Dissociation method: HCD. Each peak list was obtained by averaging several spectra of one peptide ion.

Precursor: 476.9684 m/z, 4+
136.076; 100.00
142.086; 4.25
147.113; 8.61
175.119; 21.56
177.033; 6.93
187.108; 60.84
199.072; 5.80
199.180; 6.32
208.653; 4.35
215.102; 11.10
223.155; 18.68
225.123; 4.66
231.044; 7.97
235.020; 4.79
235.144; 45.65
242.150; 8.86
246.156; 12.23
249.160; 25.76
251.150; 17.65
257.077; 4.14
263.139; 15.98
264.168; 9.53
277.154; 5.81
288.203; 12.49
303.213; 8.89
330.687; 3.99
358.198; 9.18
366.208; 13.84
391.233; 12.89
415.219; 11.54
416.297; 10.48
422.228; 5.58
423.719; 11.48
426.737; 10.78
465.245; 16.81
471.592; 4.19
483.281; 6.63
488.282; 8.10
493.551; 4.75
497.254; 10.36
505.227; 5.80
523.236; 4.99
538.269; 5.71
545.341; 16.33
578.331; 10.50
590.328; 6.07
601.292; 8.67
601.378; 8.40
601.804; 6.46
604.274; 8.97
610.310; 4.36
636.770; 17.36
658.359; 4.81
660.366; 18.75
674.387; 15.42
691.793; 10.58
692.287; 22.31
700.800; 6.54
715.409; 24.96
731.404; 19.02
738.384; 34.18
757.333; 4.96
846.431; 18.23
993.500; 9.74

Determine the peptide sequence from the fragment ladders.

From precursor m/z 476.9684 and charge 4+, the neutral mass comes to 1903.844 Da.

y-ion ladder, read starting at the C-terminus, from H2O plus a proton (19.018):
y1 175.119: +156.101 = R
y2 303.213: +128.094 = K
y3 416.297: +113.084 = L/I
y4 545.341: +129.044 = E
y5 660.366: +115.025 = D
y6 731.404: +71.038 = A
y7 846.431: +115.027 = D
y8 993.500: +147.069 = F
Remainder from the last y ion to MH+: 911.35 = a gap (residues unknown)

Putting the steps together: [gap 911.35]FDADELKR. This is not a full sequence. Read L as L or I.

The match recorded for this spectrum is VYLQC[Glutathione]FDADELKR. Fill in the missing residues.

911.35: VYLQC[Glutathione], 911.352 by calculation
The whole peptide comes to 1903.844 Da, against 1903.844 measured.

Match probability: 99%
Peak annotations: 136.076 = imm. Y, 175.119 = y1, 208.653 = y3^2, 235.144 = a2, 242.150 = int LQ, 249.160 = int YL-CO, 263.139 = b2, 264.168 = y4-H2O^2, 277.154 = int YL, 303.213 = y2, 330.687 = y5^2, 366.208 = y6^2, 416.297 = y3, 423.719 = y7^2, 497.254 = y8^2, 545.341 = y4, 660.366 = y5, 692.287 = y9-H2O^2, 731.404 = y6, 846.431 = y7, 993.500 = y8